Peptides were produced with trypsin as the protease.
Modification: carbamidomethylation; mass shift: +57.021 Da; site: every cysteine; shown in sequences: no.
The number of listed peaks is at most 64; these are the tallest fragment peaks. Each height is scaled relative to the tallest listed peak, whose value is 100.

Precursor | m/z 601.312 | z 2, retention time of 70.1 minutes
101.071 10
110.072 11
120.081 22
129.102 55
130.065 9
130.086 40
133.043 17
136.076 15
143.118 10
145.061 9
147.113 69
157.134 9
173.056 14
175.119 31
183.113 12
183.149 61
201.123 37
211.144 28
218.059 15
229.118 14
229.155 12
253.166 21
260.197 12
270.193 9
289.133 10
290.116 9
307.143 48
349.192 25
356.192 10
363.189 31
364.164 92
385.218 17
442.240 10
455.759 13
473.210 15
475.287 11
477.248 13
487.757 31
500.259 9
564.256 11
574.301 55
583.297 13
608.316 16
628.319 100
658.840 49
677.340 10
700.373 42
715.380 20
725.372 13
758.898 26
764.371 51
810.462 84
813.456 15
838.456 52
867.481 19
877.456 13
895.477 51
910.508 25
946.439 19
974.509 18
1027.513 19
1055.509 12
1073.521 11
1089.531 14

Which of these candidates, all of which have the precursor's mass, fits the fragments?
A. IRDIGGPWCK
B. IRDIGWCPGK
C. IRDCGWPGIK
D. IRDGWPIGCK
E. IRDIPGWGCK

D fits best. Matched b and y ions per candidate: 6 for A, 4 for B, 5 for C, 14 for D and 8 for E.

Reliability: 99%
Annotation:
- y1, 147.113
- y2, 307.143
- y3, 364.164
- y4, 477.248
- y5, 574.301
- b2, 270.193
- b3, 385.218
- b4, 442.240
- b5, 628.319
- b6, 725.372
- b6^2, 363.189
- b7, 838.456
- b8, 895.477
- b9, 1055.509
- y1-H2O, 129.102
- y1-NH3, 130.086
- y2-H2O, 289.133
- y2-NH3, 290.116
- b2-NH3, 253.166
- a7, 810.462
- a8, 867.481
- a9, 1027.513
- imm C(cam), 133.043